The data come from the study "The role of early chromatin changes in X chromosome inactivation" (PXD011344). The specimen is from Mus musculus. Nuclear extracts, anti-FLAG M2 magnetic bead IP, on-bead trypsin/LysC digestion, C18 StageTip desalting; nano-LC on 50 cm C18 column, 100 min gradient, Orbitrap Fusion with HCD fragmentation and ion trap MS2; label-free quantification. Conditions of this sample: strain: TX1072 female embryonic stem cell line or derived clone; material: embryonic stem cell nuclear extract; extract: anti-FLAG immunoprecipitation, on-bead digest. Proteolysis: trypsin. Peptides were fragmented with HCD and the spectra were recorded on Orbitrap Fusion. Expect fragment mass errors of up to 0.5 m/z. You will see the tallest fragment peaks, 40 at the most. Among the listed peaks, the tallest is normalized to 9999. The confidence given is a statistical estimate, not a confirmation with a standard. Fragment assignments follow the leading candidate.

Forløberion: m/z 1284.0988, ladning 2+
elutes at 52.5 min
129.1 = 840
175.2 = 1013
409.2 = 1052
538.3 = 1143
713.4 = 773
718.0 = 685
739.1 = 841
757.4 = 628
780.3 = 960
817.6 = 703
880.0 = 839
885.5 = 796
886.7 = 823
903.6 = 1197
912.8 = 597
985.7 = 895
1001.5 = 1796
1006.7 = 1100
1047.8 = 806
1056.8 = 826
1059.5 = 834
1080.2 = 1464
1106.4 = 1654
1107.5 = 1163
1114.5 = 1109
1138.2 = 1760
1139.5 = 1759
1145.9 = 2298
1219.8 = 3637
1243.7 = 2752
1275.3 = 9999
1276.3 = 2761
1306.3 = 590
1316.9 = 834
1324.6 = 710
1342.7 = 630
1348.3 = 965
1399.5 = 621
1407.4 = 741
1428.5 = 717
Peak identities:
| m/z | ion |
|---|---|
| 129.1 | y1-H2O |
| 409.2 | y3 |
| 538.3 | y4 |
| 757.4 | b6 |
| 780.3 | y6 |
| 885.5 | b15-H2O(2+) |
| 1001.5 | b8 |
| 1006.7 | b17-H2O(2+) |
| 1080.2 | b18(2+) |
| 1114.5 | b9 |
| 1139.5 | y9 |
| 1219.8 | y20(2+) |
| 1243.7 | b10 |
| 1275.3 | p-H2O(2+) |
| 1324.6 | y11 |
Leading candidate: ERQITEEDLEGKTEEEIEMMK (confidence 0.99)
Modified residues: none | Elemental formula: C105H175N27O43S2 | Theoretical neutral mass: 2566.1778 Da | Explained intensity: 54% | Bond coverage: 9 of 20 | Source protein: U4/U6.U5 small nuclear ribonucleoprotein 27 kDa protein (Snrnp27, Q8K194) | Location: 85-105 | Species: Mus musculus | Order not shown by the fragments: R2-E6, E7-D8, G11-K12, T13-E15, E16-I17, M19-K21